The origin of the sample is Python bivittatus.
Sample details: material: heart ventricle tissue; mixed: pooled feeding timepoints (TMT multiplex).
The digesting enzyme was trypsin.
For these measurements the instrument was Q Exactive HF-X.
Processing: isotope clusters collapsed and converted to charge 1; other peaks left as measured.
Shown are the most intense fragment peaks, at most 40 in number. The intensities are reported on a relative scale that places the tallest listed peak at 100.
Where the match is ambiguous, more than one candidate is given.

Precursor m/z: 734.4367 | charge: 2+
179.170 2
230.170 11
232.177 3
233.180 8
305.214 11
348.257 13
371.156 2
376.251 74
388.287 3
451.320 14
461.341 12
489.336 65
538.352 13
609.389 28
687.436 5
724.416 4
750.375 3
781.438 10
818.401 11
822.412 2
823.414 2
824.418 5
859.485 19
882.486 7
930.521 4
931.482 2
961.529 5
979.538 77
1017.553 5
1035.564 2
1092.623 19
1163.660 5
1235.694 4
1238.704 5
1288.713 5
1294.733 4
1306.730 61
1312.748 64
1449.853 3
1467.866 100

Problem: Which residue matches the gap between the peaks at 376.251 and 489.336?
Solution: Taking the difference yields 113.085, in agreement with leucine or isoleucine (L/I), residue mass 113.084.

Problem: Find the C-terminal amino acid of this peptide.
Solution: Lysine (K).

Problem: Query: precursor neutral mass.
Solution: 1466.859 Da, obtained as 2 × (m/z − 1.00728).

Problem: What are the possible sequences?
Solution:
- [TMTpro]-ALPTGDASK[TMTpro], 99%

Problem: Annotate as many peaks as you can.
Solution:
- 305.214: cleaved tag
- 348.257: a1
- 371.156: internal PTGD
- 376.251: b1
- 451.320: y1
- 461.341: a2
- 489.336: b2
- 538.352: y2
- 609.389: y3
- 687.436: b4
- 724.416: y4
- 781.438: y5
- 859.485: b6
- 882.486: y6
- 930.521: b7
- 961.529: y7-H2O
- 979.538: y7
- 1017.553: b8
- 1092.623: y8
- 1467.866: p

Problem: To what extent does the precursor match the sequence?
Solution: m/z (calc) = 734.4368; error = -0.1 ppm.

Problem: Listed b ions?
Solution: b1, b2, b4, b6, b7 and b8.

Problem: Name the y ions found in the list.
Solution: y1, y2, y3, y4, y5, y6, y7 and y8.